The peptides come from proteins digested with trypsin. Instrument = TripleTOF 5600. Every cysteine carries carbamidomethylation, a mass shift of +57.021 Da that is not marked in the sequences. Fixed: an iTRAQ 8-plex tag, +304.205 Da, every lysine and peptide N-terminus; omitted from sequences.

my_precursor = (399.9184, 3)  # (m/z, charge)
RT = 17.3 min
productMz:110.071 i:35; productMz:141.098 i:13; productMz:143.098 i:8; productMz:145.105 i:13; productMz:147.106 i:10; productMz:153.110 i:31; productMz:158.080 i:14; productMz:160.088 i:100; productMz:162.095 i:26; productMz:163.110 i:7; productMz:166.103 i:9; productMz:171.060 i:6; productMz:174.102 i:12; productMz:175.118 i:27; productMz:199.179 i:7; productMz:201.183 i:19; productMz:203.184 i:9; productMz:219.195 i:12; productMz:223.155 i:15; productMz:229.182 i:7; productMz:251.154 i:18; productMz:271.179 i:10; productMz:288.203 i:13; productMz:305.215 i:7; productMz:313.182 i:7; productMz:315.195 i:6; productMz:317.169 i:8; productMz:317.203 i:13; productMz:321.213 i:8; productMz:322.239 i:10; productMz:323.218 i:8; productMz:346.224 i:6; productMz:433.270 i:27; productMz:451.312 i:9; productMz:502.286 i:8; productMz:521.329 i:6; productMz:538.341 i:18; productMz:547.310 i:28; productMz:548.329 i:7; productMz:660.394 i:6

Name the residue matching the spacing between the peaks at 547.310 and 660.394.
Gap of 113.084 observed, consistent with residue mass 113.084 for leucine or isoleucine (L/I).

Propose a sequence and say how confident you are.
QNIHLIR - 0.95

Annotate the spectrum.
175.118 is y1, 288.203 is y2, 538.341 is y4, 433.270 is b1, 547.310 is b2, 660.394 is b3, 271.179 is y2-17, 110.071 is imm H

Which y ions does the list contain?
y1, y2 and y4.

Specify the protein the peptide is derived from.
Probable ribosome biogenesis protein RLP24 (Rsl24d1, Q99L28), residues 129 to 135 (not unique: other genes encoding it, 1).

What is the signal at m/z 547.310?
The ion at m/z 547.310 is b2, corresponding to the first 2 residues (QN), charge 1+.